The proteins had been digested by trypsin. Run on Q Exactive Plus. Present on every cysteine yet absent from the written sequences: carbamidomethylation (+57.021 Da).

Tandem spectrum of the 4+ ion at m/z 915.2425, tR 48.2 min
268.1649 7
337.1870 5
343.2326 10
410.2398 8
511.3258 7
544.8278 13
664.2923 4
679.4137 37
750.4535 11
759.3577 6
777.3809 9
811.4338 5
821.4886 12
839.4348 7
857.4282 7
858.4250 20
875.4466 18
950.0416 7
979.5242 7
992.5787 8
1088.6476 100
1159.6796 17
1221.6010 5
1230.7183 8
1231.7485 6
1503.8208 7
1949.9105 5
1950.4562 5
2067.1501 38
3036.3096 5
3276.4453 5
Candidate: TNSSSSVLVGPLFGSSAPAPVTVGNTAAPAVAAPAPAPVK, 0.90
Molecular formula: C163H265N43O52 | Monoisotopic mass: 3656.9414 Da | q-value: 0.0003 | Precursor neutral mass: 3656.941 Da
Fragment assignments: internal GPL (268.1649), internal APAP (337.1870), y3 (343.2326), internal PAVAA (410.2398), y5 (511.3258), y12++ (544.8278), y7 (679.4137), y8 (750.4535), b8-NH3 (759.3577), y9 (821.4886), b9-H2O (857.4282), b9-NH3 (858.4250), b9 (875.4466), y21++ (950.0416), y12 (1088.6476), y13 (1159.6796), y14 (1230.7183), y23 (2067.1501)